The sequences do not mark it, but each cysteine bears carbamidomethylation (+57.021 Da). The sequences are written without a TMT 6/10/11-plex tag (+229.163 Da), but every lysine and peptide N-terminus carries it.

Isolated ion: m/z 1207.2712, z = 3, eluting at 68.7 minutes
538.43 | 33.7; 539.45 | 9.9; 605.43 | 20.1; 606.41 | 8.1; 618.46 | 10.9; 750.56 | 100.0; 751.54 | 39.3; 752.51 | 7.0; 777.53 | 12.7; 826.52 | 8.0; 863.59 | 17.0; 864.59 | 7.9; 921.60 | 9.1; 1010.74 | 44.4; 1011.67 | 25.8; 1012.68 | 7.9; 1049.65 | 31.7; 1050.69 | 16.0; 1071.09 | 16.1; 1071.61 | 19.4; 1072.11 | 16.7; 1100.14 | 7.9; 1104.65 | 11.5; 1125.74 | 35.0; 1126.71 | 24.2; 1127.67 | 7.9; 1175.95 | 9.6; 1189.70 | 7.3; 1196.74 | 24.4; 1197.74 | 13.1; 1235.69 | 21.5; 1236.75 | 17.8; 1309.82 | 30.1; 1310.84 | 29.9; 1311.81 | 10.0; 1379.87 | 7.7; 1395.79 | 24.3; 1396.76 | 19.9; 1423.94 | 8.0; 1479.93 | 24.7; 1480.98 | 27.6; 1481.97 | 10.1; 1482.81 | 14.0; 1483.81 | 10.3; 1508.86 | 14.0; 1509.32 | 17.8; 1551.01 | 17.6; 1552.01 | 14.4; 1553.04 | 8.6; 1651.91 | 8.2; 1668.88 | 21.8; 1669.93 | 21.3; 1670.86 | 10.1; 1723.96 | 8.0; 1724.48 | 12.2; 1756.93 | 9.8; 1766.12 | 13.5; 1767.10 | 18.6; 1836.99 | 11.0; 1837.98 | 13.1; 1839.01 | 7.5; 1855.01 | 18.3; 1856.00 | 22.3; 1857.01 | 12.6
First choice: FLN[Deamidated]ATGSQWCSWSVSQAGLLADFIPDHLLR
Assignment confidence: 95%
Modifications: deamidation on N3
Elemental formula: C162[13C]4H248N41[15N]O47S
Error: -5.9 ppm
Share of listed intensity explained: 76%
Backbone bonds with an ion: 18 of 29
Protein: Amino acid transporter heavy chain SLC3A2 (Slc3a2, P10852)
Position in protein: 316-345
Taxon: Mus musculus
Precursor neutral mass: 3618.792 Da
Stretches of unproven order: F1-N3, A4-T5, G6-S7, S13-V14, S15-Q16, G18-L19, P25-D26, H27-R30
Labelled peaks: 538.43 y4; 539.45 y4 isotope; 605.43 b3; 606.41 b3 isotope; 618.46 b9 2+; 750.56 y6; 751.54 y6 isotope; 777.53 b5; 863.59 y7; 864.59 y7 isotope; 921.60 b7; 1010.74 y8; 1011.67 y8 isotope; 1049.65 b8; 1050.69 b8 isotope; 1071.09 b17 2+; 1125.74 y9; 1126.71 y9 isotope; 1196.74 y10; 1197.74 y10 isotope; 1235.69 b9; 1236.75 b9 isotope; 1309.82 y11; 1310.84 y11 isotope; 1395.79 b10; 1396.76 b10 isotope; 1479.93 y13; 1480.98 y13 isotope; 1482.81 b11; 1483.81 b11 isotope; 1551.01 y14; 1552.01 y14 isotope; 1651.91 b12-NH3; 1668.88 b12; 1669.93 b12 isotope; 1766.12 y16; 1836.99 b14-H2O; 1855.01 b14; 1856.00 b14 isotope

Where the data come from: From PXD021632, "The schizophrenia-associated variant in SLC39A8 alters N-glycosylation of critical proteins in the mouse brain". The biological source of the sample is Mus musculus. Sample details: material: cerebral cortex; time: adult; extract: N-glycopeptides (HILIC and multi-lectin enrichment, PNGase F deglycosylated); fraction: 15. The peptides result from digestion with trypsin. The measurements used Orbitrap Fusion Lumos as the mass spectrometer and CID for fragmentation. Expect fragment mass errors of up to 0.5 m/z.